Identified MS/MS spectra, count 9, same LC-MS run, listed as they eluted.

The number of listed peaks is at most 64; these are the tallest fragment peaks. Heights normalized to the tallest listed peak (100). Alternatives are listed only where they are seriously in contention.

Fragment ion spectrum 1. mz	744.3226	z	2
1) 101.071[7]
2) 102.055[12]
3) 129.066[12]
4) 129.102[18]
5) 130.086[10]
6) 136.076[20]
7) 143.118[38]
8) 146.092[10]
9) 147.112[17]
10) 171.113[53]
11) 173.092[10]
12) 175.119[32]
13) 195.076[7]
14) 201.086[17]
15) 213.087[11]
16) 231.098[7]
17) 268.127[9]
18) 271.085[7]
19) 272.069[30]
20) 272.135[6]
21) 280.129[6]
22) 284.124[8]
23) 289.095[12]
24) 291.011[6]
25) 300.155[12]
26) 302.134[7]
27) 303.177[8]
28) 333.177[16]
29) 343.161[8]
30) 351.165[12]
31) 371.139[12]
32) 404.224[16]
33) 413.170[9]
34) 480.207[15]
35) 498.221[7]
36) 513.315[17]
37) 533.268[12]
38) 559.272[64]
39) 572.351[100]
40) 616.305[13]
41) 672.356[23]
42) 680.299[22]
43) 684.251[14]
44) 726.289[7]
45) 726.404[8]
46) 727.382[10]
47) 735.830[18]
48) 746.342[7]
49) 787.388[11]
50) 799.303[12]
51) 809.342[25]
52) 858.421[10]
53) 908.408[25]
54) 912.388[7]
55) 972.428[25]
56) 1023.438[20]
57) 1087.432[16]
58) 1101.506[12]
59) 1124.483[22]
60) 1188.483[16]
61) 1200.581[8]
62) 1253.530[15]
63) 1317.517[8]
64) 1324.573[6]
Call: VAETDYEM(+15.99)ETQR, near certain
Intensity explained: 40%
Species: Homo sapiens
Measured neutral mass: 1486.631 Da
Fragment annotation: 101.071 [imm(Q)] | 102.055 [imm(E)] | 136.076 [imm(Y)] | 143.118 [a2+] | 171.113 [b2+] | 175.119 [y1+] | 284.124 [int AET-H2O] | 300.155 [b3+] | 302.134 [int AET] | 303.177 [y2+] | 404.224 [y3+] | 498.221 [b5-H2O+] | 533.268 [y4+] | 616.305 [y5-CH4SO+] | 680.299 [y5+] | 809.342 [y6+] | 908.408 [y7-CH4SO+] | 1023.438 [y8-CH4SO+] | 1087.432 [y8+] | 1124.483 [y9-CH4SO+] | 1188.483 [y9+] | 1253.530 [y10-CH4SO+] | 1317.517 [y10+] | 1324.573 [y11-CH4SO+]

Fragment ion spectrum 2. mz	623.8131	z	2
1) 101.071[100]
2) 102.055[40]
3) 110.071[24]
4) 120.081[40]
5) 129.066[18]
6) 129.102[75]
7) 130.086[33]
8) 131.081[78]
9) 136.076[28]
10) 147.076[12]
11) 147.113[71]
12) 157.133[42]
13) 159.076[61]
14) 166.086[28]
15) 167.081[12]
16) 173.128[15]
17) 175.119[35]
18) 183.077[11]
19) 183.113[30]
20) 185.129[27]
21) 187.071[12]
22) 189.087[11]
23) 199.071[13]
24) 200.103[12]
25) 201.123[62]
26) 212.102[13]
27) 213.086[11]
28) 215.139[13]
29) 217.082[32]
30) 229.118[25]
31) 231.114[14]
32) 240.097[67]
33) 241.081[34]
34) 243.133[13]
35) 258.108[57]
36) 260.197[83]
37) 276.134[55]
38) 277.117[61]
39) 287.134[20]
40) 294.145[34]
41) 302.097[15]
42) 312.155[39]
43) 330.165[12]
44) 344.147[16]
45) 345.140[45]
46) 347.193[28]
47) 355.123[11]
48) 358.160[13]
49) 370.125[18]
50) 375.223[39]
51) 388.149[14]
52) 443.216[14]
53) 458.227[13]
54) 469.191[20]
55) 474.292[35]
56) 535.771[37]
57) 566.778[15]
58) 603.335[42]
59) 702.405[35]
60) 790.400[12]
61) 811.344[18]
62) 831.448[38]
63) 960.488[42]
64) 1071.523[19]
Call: SAQEEVEVDIK, near certain
Intensity explained: 44%
Species: Homo sapiens
Measured neutral mass: 1245.612 Da
Fragment annotation: 101.071 [imm(Q)] | 102.055 [imm(E)] | 129.102 [y1-H2O+] | 130.086 [y1-NH3+] | 131.081 [a2+] | 147.113 [y1+] | 159.076 [b2+] | 260.197 [y2+] | 287.134 [b3+] | 344.147 [int EVD] | 358.160 [int EEV] | 375.223 [y3+] | 443.216 [int VEVD] | 474.292 [y4+] | 535.771 [y9-H2O++] | 603.335 [y5+] | 702.405 [y6+] | 831.448 [y7+] | 960.488 [y8+] | 1071.523 [y9-NH3+]

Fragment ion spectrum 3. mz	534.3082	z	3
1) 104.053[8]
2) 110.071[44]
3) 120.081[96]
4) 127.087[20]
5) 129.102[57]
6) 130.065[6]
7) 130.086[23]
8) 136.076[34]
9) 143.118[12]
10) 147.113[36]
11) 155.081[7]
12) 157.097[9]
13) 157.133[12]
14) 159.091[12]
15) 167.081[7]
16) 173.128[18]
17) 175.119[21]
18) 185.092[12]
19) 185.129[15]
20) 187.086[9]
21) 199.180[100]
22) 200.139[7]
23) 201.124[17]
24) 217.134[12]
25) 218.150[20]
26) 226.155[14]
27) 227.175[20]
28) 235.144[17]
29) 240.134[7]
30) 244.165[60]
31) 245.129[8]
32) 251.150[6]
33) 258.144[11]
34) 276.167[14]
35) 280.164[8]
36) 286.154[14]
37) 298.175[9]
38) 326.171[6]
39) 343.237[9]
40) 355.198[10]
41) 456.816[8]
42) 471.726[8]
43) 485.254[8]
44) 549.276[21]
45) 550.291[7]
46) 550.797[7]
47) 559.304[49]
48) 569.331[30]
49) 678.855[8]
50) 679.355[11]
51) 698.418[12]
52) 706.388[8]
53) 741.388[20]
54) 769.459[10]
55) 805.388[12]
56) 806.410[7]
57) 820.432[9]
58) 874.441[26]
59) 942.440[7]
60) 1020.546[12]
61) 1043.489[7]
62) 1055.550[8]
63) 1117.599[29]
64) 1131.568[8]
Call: LISGLPSLNHPVEPK, near certain
Intensity explained: 55%
Species: Homo sapiens
Measured neutral mass: 1599.903 Da
Fragment annotation: 110.071 [imm(H)] | 129.102 [y1-H2O+] | 130.086 [y1-NH3+] | 147.113 [y1+] | 157.097 [int PS-CO] | 167.081 [int PS-H2O] | 173.128 [int IS-CO] | 185.092 [int PS] | 199.180 [a2+] | 201.124 [int IS] | 226.155 [y2-H2O+] | 227.175 [b2+] | 240.134 [int ISG-H2O] | 244.165 [y2+] | 258.144 [int ISG] | 280.164 [int LPS-H2O] | 298.175 [int LPS] | 326.171 [int PVE] | 355.198 [y3-H2O+] | 549.276 [int PSLNH] | 559.304 [y10++] | 569.331 [y5+] | 679.355 [y13-NH3++] | 706.388 [y6+] | 820.432 [y7+] | 1020.546 [y9+] | 1117.599 [y10+]

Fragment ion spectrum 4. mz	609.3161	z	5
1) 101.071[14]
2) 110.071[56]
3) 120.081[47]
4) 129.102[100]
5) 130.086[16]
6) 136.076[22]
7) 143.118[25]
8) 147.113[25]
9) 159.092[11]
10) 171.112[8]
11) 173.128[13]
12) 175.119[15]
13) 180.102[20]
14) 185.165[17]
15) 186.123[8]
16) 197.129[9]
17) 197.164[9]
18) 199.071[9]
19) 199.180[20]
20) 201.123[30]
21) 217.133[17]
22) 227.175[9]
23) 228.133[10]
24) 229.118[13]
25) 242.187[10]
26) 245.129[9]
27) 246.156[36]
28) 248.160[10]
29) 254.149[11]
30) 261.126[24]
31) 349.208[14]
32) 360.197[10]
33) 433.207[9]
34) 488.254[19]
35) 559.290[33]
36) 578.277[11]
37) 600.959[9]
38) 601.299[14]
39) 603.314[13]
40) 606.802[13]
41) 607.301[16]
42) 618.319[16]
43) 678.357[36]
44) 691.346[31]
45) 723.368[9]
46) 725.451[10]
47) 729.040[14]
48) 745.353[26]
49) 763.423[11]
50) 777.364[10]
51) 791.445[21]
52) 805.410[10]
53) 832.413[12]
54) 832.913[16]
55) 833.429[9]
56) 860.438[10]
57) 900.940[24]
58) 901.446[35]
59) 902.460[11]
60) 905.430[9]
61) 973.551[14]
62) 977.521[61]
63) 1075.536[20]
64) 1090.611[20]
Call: LM(+15.99)VQAADLLSAIHNSLHHGIQAQNDTTK, near certain
Intensity explained: 48%
Species: Homo sapiens
Measured neutral mass: 3041.544 Da
Fragment annotation: 101.071 [imm(Q)] | 110.071 [imm(H)] | 129.102 [y1-H2O+] | 130.086 [y1-NH3+] | 147.113 [y1+] | 197.129 [b2-CH4SO+] | 248.160 [y2+] | 261.126 [b2+] | 349.208 [y3+] | 360.197 [b3+] | 488.254 [b4+] | 559.290 [b5+] | 578.277 [y5+] | 600.959 [y16+++] | 601.299 [y16+++ M+1] | 606.802 [y11++] | 607.301 [y11++ M+1] | 691.346 [y19+++] | 729.040 [y20+++] | 745.353 [b7+] | 832.413 [y15++] | 832.913 [y15++ M+1] | 860.438 [b24+++] | 900.940 [y16++] | 901.446 [y16++ M+1] | 905.430 [y8+] | 1075.536 [y10+]
Apparently also in the isolation window: KIWLGLFDAR, charge 2, m/z 609.85; its peaks: 175.119 [y1+] | 242.187 [b2+] | 246.156 [y2+] | 678.357 [y6+] | 791.445 [y7+] | 973.551 [b8+] | 977.521 [y8+]

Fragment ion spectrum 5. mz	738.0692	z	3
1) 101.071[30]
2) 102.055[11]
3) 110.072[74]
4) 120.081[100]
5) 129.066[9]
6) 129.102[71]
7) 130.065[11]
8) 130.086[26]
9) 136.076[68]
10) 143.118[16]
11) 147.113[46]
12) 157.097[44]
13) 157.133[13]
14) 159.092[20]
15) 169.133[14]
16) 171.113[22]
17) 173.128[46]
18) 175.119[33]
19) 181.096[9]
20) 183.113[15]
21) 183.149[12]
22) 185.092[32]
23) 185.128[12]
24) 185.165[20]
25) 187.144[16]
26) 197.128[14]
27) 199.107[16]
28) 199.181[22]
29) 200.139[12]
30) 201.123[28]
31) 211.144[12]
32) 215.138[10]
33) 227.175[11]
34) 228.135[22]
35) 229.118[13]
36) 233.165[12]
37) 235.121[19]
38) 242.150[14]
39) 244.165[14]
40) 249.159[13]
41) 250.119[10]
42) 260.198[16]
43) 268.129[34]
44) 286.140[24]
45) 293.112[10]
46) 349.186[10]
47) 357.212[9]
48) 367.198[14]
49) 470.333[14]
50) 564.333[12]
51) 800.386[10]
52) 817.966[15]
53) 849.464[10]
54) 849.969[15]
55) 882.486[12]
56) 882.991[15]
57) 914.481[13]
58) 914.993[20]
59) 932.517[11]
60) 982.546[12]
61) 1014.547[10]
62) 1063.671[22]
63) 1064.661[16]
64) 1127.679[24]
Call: SPTVEYISAHPHILFM(+15.99)LLK, very likely
Intensity explained: 64%
Species: Homo sapiens
Measured neutral mass: 2211.186 Da
Fragment annotation: 102.055 [imm(E)] | 110.072 [imm(H)] | 120.081 [imm(F)] | 129.102 [y1-H2O+] | 130.086 [y1-NH3+] | 136.076 [imm(Y)] | 147.113 [y1+] | 157.097 [a2+] | 171.113 [int PT-CO] | 173.128 [int TV-CO] | 181.096 [int PT-H2O] | 183.113 [int TV-H2O] | 185.092 [b2+] | 187.144 [y3++] | 199.107 [int PT] | 199.181 [int IL-CO] | 201.123 [int TV] | 227.175 [int IL] | 229.118 [int VE] | 260.198 [y2+] | 268.129 [b3-H2O+] | 286.140 [b3+] | 293.112 [int EY] | 367.198 [b4-H2O+] | 564.333 [y9++] | 849.969 [y14++] | 914.481 [y15++] | 982.546 [y17-CH4SO++] | 1014.547 [y17++] | 1063.671 [y9-CH4SO+] | 1127.679 [y9+]

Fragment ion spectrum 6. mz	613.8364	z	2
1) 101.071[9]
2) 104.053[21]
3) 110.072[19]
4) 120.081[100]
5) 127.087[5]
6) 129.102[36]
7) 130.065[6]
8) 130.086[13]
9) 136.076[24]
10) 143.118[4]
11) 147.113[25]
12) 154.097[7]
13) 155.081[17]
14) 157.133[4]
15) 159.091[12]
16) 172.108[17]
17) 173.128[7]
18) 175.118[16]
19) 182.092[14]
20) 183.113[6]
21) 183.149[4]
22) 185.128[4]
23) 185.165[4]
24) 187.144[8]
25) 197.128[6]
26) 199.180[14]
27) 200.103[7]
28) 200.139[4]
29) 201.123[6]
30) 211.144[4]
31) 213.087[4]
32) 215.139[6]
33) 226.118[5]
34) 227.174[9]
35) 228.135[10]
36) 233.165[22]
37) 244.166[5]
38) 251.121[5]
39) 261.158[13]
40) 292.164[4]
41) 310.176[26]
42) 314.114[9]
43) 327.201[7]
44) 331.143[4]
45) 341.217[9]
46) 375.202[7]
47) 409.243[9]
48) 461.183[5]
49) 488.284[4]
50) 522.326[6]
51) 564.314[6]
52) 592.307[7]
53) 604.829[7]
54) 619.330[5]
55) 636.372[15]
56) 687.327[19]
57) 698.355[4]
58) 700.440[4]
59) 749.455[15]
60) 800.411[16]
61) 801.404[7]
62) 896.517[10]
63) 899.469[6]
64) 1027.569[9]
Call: QAMFLNLVYK, near certain
Intensity explained: 70%
Species: Homo sapiens
Measured neutral mass: 1225.658 Da
Fragment annotation: 101.071 [a1+] | 104.053 [imm(M)] | 120.081 [imm(F)] | 129.102 [y1-H2O+] | 130.086 [y1-NH3+] | 136.076 [imm(Y)] | 147.113 [y1+] | 172.108 [a2+] | 182.092 [b2-H2O+] | 200.103 [b2+] | 200.139 [int LN-CO] | 228.135 [int LN] | 233.165 [int FL-CO] | 261.158 [int FL] | 292.164 [y2-H2O+] | 310.176 [y2+] | 314.114 [b3-NH3+] | 327.201 [int NLV] | 331.143 [b3+] | 341.217 [int LNL] | 375.202 [int FLN] | 409.243 [y3+] | 461.183 [b4-NH3+] | 488.284 [int FLNL] | 522.326 [y4+] | 604.829 [parent-H2O++] | 636.372 [y5+] | 687.327 [b6-H2O+] | 749.455 [y6+] | 800.411 [b7-H2O+] | 801.404 [b7-NH3+] | 896.517 [y7+] | 899.469 [b8-H2O+] | 1027.569 [y8+]

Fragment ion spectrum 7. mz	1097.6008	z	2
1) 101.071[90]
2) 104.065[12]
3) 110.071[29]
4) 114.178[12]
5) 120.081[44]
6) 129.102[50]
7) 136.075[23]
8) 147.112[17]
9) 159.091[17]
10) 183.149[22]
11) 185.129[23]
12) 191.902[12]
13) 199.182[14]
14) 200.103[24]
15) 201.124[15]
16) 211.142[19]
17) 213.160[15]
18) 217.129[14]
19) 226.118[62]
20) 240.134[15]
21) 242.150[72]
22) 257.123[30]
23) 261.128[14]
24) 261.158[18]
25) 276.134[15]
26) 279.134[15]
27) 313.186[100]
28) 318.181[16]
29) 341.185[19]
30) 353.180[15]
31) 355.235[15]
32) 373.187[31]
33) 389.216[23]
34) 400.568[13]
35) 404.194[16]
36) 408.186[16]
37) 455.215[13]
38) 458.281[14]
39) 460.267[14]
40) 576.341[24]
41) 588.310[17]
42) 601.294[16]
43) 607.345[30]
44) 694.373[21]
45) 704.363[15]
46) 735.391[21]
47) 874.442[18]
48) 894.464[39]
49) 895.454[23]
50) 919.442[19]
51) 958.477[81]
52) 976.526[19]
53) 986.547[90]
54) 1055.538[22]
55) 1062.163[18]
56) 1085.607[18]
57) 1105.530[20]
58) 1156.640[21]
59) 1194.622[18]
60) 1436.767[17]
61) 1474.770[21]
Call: LAQIFFNGFAVPEALSTIQK, very likely
Intensity explained: 36%
Species: Homo sapiens
Measured neutral mass: 2193.187 Da
Fragment annotation: 101.071 [imm(Q)] | 120.081 [imm(F)] | 129.102 [y1-H2O+] | 147.112 [y1+] | 185.129 [b2+] | 276.134 [int GFA] | 313.186 [b3+] | 318.181 [int FAV] | 389.216 [int QIF] | 576.341 [y5+] | 874.442 [b8-NH3+] | 986.547 [y9+] | 1085.607 [y10+] | 1156.640 [y11+] | 1474.770 [y14+]

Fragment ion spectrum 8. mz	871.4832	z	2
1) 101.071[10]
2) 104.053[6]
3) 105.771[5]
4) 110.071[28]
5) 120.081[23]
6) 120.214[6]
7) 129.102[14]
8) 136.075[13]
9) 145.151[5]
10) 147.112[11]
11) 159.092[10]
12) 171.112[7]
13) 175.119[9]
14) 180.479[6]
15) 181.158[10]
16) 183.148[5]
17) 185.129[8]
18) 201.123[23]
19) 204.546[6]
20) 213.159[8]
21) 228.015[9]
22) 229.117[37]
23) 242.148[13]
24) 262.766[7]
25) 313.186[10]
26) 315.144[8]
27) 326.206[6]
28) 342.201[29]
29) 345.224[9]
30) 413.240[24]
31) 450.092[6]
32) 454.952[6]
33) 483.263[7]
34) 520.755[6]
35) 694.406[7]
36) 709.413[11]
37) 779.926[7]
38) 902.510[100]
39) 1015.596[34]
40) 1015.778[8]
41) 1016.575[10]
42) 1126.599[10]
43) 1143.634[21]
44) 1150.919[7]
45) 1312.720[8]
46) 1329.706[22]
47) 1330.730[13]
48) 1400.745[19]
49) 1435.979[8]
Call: DLIAWQIPFLAEGIR, near certain
Intensity explained: 62%
Species: Homo sapiens
Measured neutral mass: 1740.952 Da
Fragment annotation: 101.071 [imm(Q)] | 120.081 [imm(F)] | 159.092 [imm(W)] | 171.112 [int GI] | 175.119 [y1+] | 185.129 [int IA] | 201.123 [a2+] | 229.117 [b2+] | 242.148 [int QI] | 315.144 [int WQ] | 342.201 [b3+] | 345.224 [y3+] | 413.240 [b4+] | 902.510 [y8+] | 1015.596 [y9+] | 1143.634 [y10+] | 1312.720 [y11-NH3+] | 1329.706 [y11+] | 1400.745 [y12+]

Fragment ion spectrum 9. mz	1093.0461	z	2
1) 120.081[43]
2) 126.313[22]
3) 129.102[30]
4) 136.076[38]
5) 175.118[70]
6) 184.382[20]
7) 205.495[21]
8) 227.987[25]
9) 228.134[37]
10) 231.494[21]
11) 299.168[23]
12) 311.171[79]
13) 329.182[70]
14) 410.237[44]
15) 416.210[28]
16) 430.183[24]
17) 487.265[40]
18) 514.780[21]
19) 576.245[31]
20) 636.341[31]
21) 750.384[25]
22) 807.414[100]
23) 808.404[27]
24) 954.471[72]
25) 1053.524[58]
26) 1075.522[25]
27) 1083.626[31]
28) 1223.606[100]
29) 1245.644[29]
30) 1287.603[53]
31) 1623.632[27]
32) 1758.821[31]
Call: LNTVLDELSM(+15.99)VFGNSFQVR, very likely
Intensity explained: 60%
Species: Homo sapiens
Measured neutral mass: 2184.078 Da
Fragment annotation: 120.081 [imm(F)] | 175.118 [y1+] | 228.134 [b2+] | 311.171 [b3-H2O+] | 329.182 [b3+] | 410.237 [b4-H2O+] | 636.341 [y5+] | 750.384 [y6+] | 807.414 [y7+] | 954.471 [y8+] | 1053.524 [y9+] | 1223.606 [y11-CH4SO+] | 1287.603 [y11+]

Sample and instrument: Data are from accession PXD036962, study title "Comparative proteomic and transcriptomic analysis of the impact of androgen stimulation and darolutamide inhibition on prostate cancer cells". Derived from Homo sapiens. Sample conditions: strain: VCaP; material: prostate cancer cell line. Digestion: trypsin. For these measurements the instrument was Q Exactive Plus and fragmentation was done by HCD.